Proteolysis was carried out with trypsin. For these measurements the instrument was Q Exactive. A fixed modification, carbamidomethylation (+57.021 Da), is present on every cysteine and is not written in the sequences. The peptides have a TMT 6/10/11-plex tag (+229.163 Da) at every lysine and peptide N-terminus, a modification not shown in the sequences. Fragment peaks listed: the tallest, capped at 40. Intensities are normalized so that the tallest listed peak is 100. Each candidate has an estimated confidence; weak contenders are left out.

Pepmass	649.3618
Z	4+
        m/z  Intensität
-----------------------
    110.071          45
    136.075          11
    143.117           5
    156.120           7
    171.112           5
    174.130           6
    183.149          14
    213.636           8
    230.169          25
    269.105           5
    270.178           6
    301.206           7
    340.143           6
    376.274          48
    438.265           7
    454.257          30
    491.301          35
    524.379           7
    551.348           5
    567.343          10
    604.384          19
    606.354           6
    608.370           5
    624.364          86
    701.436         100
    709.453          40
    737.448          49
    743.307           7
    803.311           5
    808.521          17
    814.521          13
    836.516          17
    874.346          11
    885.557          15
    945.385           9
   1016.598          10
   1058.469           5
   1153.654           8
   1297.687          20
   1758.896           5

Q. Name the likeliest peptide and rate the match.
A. AH(ox)IGLVAYDQGAHMALPLDK (prob. 99%)

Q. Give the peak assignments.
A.
110.071 immonium H
136.075 immonium Y
143.117 internal-IG-CO
171.112 internal-IG
230.169 whole tag
269.105 internal-HM
270.178 internal-GLV
301.206 b1
340.143 internal-AHM
376.274 y1
454.257 b2
491.301 y2
567.343 b3
604.384 y3
606.354 b4-H2O
624.364 b4
701.436 y4
709.453 a5
737.448 b5
808.521 a6
814.521 y5
836.516 b6
885.557 y6
1016.598 y7
1153.654 y8
1758.896 y14